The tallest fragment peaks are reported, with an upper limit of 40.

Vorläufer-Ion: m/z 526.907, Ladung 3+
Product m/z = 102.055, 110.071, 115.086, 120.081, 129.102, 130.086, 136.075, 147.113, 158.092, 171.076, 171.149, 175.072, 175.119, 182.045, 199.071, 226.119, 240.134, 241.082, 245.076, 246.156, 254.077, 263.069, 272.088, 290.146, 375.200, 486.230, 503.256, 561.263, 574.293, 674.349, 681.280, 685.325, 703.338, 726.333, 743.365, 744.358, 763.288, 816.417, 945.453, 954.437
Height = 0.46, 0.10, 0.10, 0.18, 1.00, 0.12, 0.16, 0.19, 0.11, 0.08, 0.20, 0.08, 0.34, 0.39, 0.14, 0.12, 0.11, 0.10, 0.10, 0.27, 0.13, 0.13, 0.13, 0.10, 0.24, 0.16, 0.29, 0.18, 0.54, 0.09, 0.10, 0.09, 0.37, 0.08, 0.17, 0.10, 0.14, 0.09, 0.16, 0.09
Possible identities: {"DM(ox)NEKELEAQEAR": "99%"}
Modifications: oxidation on M2; Formula: C62H103N19O27S; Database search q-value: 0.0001; From protein: RNA polymerase II-associated factor 1 homolog (PAF1, Q8N7H5); Location: 355-367
Fragment annotation: immonium E 102.06, y1-NH3 158.09, y1 175.12, b2-CH4SO 199.07, y2 246.16, b2 263.07, y3 375.20, y4-NH3 486.23, y4 503.26, y5 574.29, y6-H2O 685.33, y6 703.34, b6 763.29, y7 816.42, y8 945.45

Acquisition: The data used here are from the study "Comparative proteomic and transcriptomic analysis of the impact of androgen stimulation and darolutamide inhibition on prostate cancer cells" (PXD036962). Organism: Homo sapiens. Conditions of this sample: strain: VCaP; material: prostate cancer cell line. Protease: trypsin. Tandem mass spectra were obtained on Q Exactive Plus by means of HCD fragmentation.